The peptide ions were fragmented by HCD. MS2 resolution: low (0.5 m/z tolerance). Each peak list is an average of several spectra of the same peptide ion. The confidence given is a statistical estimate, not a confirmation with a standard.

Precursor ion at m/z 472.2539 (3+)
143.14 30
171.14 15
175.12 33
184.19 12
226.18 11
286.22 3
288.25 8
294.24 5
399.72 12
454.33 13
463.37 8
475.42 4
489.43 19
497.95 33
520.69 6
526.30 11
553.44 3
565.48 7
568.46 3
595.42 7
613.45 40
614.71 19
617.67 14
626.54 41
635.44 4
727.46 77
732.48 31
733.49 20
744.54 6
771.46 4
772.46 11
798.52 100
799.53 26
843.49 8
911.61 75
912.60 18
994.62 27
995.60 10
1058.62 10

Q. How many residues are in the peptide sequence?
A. 13 residues.

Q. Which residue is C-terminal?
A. R, arginine.

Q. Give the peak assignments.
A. 175.12: y1 +R; 288.25: y2 +I; 613.45: y5 +HTS; 727.46: y6 +N; 798.52: y7 +A; 399.72: y7(2+); 911.61: y8 +L; 1058.62: y9 +M[Oxidation]; 614.71: y11(2+) +GL; 595.42: y5-H2O; 226.18: b3-H2O; 799.53: y7 iso1; 912.60: y8 iso1

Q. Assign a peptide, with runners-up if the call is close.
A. {"VSGLM[Oxidation]LANHTSIR": 0.99}